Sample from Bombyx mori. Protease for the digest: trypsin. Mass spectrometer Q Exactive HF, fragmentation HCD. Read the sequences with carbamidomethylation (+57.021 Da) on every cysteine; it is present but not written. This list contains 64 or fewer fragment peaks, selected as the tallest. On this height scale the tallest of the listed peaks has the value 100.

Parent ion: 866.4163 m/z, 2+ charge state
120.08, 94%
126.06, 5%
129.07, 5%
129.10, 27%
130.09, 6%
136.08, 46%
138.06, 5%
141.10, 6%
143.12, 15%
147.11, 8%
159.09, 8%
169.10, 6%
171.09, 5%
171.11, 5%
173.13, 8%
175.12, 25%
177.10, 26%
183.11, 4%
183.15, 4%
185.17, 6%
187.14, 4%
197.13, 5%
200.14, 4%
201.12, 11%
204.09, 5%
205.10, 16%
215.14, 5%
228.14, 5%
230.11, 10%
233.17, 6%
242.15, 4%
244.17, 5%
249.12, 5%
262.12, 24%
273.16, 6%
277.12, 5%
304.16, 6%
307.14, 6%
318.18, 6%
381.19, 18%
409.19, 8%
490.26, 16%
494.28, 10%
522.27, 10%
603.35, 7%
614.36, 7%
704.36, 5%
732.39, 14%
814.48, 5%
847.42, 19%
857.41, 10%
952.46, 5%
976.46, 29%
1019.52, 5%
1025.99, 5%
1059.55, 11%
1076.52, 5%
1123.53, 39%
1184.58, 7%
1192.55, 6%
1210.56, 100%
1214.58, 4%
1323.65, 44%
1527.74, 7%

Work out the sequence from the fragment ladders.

The precursor is at m/z 866.4163, its charge is 2+, and its neutral mass is 1730.818 Da.

In the y series, reading runs from the C-terminus and begins at water plus a proton (19.018):
y1 175.12: +156.10 = R
y2 304.16: +129.04 = E
y4 490.26: +186.10 = a gap that may be S + V (this step gives no order)
y5 603.35: +113.09 = L/I
y6 732.39: +129.04 = E
y7 847.42: +115.03 = D
y8 976.46: +129.04 = E
y9 1123.53: +147.07 = F
y10 1210.56: +87.03 = S
y11 1323.65: +113.09 = L/I
y13 1527.74: +204.09 = a gap that may be F + G (this step gives no order)
Intact peptide (MH+) less the final y ion: 204.09 = a gap that may be F + G (this step gives no order)

Starting from a proton (1.007), the b series reads from the N-terminus:
b2 205.10: +204.09 = a gap that may be F + G (this step gives no order)
b3 262.12: +57.02 = G
b4 409.19: +147.07 = F
b5 522.27: +113.08 = L/I

Reading, N- to C-terminus: [204.09]GFLSFEDEL[186.10]ER (unresolved stretches are given as masses). L stands for leucine or isoleucine, which have the same mass.

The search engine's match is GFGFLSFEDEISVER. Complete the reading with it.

The gap of 204.09 is GF, calculated 204.090.
The gap of 186.10 is SV, calculated 186.100.
The whole peptide comes to 1730.815 Da, against 1730.818 measured.

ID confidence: very strong
Fragment matches:
* 175.12 = y1 +R
* 304.16 = y2 +E
* 490.26 = y4 +SV
* 603.35 = y5 +I
* 732.39 = y6 +E
* 847.42 = y7 +D
* 976.46 = y8 +E
* 1123.53 = y9 +F
* 1210.56 = y10 +S
* 1323.65 = y11 +L
* 1527.74 = y13 +GF
* 205.10 = b2 +GF
* 262.12 = b3 +G
* 409.19 = b4 +F
* 522.27 = b5 +L
* 1192.55 = y10-H2O
* 177.10 = a2
* 381.19 = a4
* 494.28 = a5
* 857.41 = p-H2O²⁺
* 173.13 = internal LS-CO
* 183.11 = internal LS-H2O
* 201.12 = internal LS
* 249.12 = internal FE-CO
* 277.12 = internal FE
* 318.18 = internal GFL
* 120.08 = imm(F)